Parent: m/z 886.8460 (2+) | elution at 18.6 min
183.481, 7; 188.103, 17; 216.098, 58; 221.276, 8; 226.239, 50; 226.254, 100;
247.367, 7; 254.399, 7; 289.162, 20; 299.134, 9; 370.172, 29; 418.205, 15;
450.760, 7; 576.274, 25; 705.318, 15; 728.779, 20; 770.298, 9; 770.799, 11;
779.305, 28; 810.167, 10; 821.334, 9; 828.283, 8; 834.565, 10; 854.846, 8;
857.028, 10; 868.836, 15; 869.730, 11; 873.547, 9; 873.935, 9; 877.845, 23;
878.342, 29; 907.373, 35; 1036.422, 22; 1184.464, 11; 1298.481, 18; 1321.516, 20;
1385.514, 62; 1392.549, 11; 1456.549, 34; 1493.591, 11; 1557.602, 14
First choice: NTTASDM[+15.9949]ESDESAENR, 99%
Molecular formula: C65H105N21O35S
Precursor mass error: -1.6 ppm
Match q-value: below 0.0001
Observed mass: 1771.677 Da
Identified fragments:
mz,ion
289.162,y2
418.205,y3
576.274,y5
705.318,y6
907.373,y8
1036.422,y9
1298.481,y11
1385.514,y12
1456.549,y13
728.779,y13++
1557.602,y14
779.305,y14++
216.098,b2
1321.516,y12-CH4SO
1392.549,y13-CH4SO
1493.591,y14-CH4SO
770.298,y14-H2O++
299.134,b3-H2O
370.172,b4-H2O
188.103,a2
854.846,precursor-CH4SO++
877.845,precursor-H2O++
878.342,precursor-NH3++
770.799,y14-H2O++ iso1

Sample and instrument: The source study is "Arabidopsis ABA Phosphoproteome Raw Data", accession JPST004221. This sample is of Arabidopsis thaliana origin. Recorded for this sample: strain: Col-0; genotype: wild type; material: shoot; treatment: abscisic acid (ABA); dose: 50 µM; time: 90 min; extract: phosphopeptide enrichment (HAMMOC). Proteolysis was carried out with trypsin. Fragmentation was carried out by HCD, with Q Exactive as the instrument.